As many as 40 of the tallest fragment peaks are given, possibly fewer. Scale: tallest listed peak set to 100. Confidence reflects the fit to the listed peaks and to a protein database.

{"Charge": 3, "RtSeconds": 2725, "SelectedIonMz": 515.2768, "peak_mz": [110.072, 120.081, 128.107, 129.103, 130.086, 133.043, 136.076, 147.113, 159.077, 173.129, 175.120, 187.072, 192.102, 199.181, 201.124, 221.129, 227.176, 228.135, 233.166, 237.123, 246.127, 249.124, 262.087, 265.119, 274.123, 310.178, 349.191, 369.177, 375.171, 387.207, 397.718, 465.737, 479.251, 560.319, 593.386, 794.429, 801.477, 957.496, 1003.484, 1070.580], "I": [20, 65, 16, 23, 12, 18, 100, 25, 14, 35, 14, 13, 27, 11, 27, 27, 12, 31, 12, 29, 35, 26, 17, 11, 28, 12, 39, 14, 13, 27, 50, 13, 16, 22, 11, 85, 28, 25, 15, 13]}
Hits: {"VTC(cam)LLYPHQVSAR": 0.99}
Modified residues: carbamidomethylation on C3; Monoisotopic mass: 1542.7977 Da; Precursor mass error: +7.0 ppm; Protein: WD repeat-containing protein 7 (Wdr7, Q920I9); Position in protein: 467-479; Organism: Mus musculus; Order taken from the database: V1-T2, C3-L4, Q9-A12
Identified fragments: 175.120 = y1 +R; 560.319 = y5; 349.191 = y6 2+ +H; 794.429 = y7 +P; 397.718 = y7 2+; 957.496 = y8 +Y; 479.251 = y8 2+; 1070.580 = y9 +L; 201.124 = b2 +VT; 173.129 = a2; 159.077 = internal-SA; 199.181 = internal-LL-CO; 227.176 = internal-LL; 228.135 = internal-QV; 246.127 = internal-C(cam)L-CO; 262.087 = internal-TC(cam); 274.123 = internal-C(cam)L; 375.171 = internal-TC(cam)L; 387.207 = internal-C(cam)LL; 110.072 = imm(H); 133.043 = imm(C(cam)); 136.076 = imm(Y)

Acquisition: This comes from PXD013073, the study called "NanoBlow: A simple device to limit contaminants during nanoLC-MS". Species of origin: Mus musculus. Digestion was done with trypsin. The mass spectrometer used was Q Exactive, with HCD as the fragmentation method.